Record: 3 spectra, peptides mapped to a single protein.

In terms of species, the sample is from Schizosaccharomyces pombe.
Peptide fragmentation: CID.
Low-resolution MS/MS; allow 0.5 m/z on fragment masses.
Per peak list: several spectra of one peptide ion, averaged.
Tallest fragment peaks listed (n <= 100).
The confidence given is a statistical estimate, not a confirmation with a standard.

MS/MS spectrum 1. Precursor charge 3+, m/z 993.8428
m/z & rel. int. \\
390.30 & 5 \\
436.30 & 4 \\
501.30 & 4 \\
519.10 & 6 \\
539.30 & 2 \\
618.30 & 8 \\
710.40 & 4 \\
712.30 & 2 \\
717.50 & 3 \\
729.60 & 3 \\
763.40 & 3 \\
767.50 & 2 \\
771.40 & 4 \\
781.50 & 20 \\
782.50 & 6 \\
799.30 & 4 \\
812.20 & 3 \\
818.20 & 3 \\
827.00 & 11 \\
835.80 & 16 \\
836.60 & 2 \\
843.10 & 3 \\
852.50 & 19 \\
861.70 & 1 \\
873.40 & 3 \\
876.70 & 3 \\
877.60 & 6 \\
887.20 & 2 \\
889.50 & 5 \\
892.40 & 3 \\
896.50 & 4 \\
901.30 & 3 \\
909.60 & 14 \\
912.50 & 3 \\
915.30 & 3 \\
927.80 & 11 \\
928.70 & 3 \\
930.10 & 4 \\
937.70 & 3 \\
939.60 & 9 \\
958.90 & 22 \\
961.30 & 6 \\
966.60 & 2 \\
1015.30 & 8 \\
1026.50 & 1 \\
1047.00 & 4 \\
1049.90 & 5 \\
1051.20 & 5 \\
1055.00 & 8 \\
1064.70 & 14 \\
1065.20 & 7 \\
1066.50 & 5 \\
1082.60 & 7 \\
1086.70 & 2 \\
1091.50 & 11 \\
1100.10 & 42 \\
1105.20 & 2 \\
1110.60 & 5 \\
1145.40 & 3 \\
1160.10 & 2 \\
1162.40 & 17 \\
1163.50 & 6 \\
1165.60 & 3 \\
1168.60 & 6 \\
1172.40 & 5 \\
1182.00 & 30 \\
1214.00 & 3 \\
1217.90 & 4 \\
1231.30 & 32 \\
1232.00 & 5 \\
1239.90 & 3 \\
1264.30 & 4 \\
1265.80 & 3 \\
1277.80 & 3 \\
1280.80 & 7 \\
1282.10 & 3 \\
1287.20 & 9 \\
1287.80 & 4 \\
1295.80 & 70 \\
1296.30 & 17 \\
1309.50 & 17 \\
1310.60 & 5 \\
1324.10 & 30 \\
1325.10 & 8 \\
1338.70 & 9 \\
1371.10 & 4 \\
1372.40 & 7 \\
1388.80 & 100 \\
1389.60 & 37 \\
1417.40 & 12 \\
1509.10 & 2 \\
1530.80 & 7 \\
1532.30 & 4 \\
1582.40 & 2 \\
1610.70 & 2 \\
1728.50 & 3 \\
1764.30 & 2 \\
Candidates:
#1 VHGIPLPGAPTDLTTSLFFYAYVEGEGK (prob. 99%)
Labelled peaks:
| m/z | ion |
|---|---|
| 390.30 | y4 |
| 501.30 | y5-H2O |
| 519.10 | y5 |
| 618.30 | y6 |
| 763.40 | y7-H2O |
| 771.40 | b8 |
| 781.50 | y7 |
| 782.50 | y7 M+1 |
| 827.00 | b17-H2O++ |
| 835.80 | b17++ |
| 852.50 | y8 |
| 909.60 | b18++ |
| 939.60 | b10 |
| 1064.70 | b20++ |
| 1091.50 | b21-H2O++ or b21-NH3++ |
| 1100.10 | b21++ |
| 1162.40 | y10 |
| 1163.50 | y10 M+1 |
| 1182.00 | y22++ or b22++ |
| 1231.30 | b23++ |
| 1287.20 | y24++ |
| 1295.80 | b24++ |
| 1309.50 | y11 |
| 1310.60 | y11 M+1 |
| 1324.10 | b25++ |
| 1372.40 | y26++ |
| 1388.80 | b26++ |
| 1417.40 | b27++ |
| 1610.70 | y14 |

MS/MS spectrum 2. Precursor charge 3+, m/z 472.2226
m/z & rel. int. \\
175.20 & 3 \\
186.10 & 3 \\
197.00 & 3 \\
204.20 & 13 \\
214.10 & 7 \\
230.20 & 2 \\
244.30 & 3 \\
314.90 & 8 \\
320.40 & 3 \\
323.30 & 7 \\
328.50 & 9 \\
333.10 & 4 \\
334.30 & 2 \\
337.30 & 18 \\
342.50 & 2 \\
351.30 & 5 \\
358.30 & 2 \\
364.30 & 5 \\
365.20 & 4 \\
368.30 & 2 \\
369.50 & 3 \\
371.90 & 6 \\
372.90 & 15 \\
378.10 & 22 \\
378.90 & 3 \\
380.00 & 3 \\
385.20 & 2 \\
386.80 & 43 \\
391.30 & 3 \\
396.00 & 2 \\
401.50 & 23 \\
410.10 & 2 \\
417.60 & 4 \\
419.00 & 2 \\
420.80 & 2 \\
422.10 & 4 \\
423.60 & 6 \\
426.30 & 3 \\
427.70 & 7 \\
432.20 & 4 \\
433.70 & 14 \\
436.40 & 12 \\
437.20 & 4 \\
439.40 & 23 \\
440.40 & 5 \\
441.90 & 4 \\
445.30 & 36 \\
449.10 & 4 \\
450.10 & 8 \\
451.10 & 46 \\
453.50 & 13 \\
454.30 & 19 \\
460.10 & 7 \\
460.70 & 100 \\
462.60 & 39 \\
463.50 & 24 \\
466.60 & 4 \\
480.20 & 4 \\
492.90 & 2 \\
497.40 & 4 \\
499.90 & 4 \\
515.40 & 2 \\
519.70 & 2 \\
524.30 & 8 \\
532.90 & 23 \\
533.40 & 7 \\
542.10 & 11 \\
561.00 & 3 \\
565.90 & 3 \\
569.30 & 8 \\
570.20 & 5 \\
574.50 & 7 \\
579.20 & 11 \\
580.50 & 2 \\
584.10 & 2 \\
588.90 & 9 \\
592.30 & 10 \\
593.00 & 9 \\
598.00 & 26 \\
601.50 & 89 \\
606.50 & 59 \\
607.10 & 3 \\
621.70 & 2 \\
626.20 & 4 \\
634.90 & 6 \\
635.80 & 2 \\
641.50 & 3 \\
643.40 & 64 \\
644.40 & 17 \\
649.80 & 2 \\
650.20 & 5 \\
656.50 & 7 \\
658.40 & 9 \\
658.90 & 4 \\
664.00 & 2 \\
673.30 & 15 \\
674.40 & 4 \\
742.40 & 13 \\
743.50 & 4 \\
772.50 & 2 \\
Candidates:
#1 VNHANHVYM(ox)EGK (prob. 99%)
Labelled peaks:
| m/z | ion |
|---|---|
| 204.20 | y2 |
| 214.10 | b2 |
| 337.30 | b6++ |
| 351.30 | b3 |
| 386.80 | b7++ |
| 401.50 | y10+++ |
| 439.40 | y11+++ |
| 480.20 | y4 |
| 532.90 | y9++ or b9-H2O++ |
| 542.10 | b9++ |
| 601.50 | y10++ |
| 606.50 | b10++ |
| 643.40 | y5 |
| 644.40 | y5 M+1 |
| 658.40 | y11++ |
| 673.30 | b6 |
| 674.40 | b6 M+1 |
| 742.40 | y6 |
| 743.50 | y6 M+1 |

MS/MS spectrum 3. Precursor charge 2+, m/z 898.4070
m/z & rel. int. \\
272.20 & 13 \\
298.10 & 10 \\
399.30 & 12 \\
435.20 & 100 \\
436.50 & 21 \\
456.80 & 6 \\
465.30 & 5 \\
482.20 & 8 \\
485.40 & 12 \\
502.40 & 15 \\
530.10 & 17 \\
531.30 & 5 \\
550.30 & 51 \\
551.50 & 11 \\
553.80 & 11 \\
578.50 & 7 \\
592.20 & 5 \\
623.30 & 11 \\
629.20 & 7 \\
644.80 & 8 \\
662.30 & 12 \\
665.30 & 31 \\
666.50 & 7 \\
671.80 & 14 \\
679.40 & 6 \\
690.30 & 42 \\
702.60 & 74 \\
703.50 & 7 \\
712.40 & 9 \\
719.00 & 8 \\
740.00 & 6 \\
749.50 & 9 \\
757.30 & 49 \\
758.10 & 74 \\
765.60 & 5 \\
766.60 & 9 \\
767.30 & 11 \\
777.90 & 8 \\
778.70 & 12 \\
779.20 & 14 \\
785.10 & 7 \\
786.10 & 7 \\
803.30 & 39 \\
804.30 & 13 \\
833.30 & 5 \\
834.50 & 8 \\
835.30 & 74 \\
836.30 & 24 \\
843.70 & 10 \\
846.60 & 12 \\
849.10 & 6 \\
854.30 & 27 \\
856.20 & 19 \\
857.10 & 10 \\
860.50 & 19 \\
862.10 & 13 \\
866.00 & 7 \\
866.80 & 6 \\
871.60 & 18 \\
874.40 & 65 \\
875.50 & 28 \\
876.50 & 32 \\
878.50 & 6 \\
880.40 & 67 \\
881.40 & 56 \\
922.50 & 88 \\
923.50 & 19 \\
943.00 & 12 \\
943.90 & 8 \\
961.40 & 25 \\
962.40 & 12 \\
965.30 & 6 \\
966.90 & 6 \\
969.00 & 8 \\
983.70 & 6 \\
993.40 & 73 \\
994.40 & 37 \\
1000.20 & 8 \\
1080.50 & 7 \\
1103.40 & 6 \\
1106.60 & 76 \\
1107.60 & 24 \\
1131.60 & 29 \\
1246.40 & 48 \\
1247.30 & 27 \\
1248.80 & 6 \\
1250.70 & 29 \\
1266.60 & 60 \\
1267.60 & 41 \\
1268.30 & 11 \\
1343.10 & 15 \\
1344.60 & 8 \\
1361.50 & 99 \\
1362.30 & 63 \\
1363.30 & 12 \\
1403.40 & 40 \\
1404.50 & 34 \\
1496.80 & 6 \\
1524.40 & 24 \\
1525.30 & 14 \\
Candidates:
#1 TYQHC(cam)LASGLDDYPR (prob. 99%)
Labelled peaks:
| m/z | ion |
|---|---|
| 272.20 | y2 |
| 435.20 | y3 |
| 502.40 | a4 |
| 530.10 | b4 |
| 550.30 | y4 |
| 553.80 | y10++ |
| 662.30 | a5 |
| 665.30 | y5 |
| 690.30 | b5 |
| 702.60 | y12++ |
| 766.60 | y13++ |
| 803.30 | b6 |
| 804.30 | b6 M+1 |
| 835.30 | y7 |
| 836.30 | y7 M+1 |
| 874.40 | b7 |
| 875.50 | b7 M+1 |
| 922.50 | y8 |
| 923.50 | y8 M+1 |
| 961.40 | b8 |
| 962.40 | b8 M+1 |
| 993.40 | y9 |
| 994.40 | y9 M+1 |
| 1106.60 | y10 |
| 1107.60 | y10 M+1 |
| 1131.60 | b10 |
| 1246.40 | b11 |
| 1247.30 | b11 M+1 |
| 1266.60 | y11 |
| 1267.60 | y11 M+1 |
| 1344.60 | b12-NH3 |
| 1361.50 | b12 |
| 1362.30 | b12 M+1 |
| 1403.40 | y12 |
| 1404.50 | y12 M+1 |
| 1496.80 | a13 |

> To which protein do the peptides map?
Probable mannosyl-oligosaccharide glucosidase (SPAC6G10.09, O14255).

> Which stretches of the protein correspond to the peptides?
VHGIPLPGAPTDLTTSLFFYAYVEGEGK (134-161), VNHANHVYMEGK (166-177), TYQHCLASGLDDYPR (570-584).

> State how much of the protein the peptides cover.
The peptides include 55 of the 808 residues of the protein (7%).